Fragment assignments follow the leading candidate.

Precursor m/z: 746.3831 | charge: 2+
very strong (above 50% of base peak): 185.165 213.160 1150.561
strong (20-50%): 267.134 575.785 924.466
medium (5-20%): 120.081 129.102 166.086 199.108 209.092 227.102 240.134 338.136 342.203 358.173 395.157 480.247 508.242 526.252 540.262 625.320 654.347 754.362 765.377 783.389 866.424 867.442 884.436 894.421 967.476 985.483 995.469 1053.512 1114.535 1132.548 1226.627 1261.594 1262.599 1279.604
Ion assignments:
* 166.086 = y1+
* 267.134 = y2+
* 754.362 = y6+
* 924.466 = y8+
* 1053.512 = y9+
* 1150.561 = y10+
* 575.785 = y10++
* 1279.604 = y11+
* 213.160 = b2+
* 342.203 = b3+
* 625.320 = b6+
* 867.442 = b8+
* 1132.548 = y10-H2O+
* 1261.594 = y11-H2O+
* 185.165 = a2+
* 199.108 = EP-CO internal
* 209.092 = EP-H2O internal
* 227.102 = EP internal
* 526.252 = PEGLE internal
* 654.347 = PEGLEK internal
* 120.081 = imm F
* 1262.599 = y11-H2O+ iso1
Rank 1: LVEPEGLEKETTF
Conf.: confident
Other contenders: none
PTMs: none
Molecular formula: C67H106N14O24
Calculated monoisotopic mass: 1490.7504 Da
Mass error: +0.8 ppm
Matched intensity: 77%
Backbone bonds with an ion: 9 of 12
From protein: Alpha-2-macroglobulin (A2M, P01023)
Residues: 904-916
Neutral mass: 1490.752 Da
Residues the ladder does not order: L1-V2, K9-T11

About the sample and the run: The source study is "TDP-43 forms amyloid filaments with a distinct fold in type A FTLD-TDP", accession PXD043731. Species sampled: Homo sapiens. Proteins were proteolysed with chymotrypsin. Run on Orbitrap Eclipse, fragmented with HCD.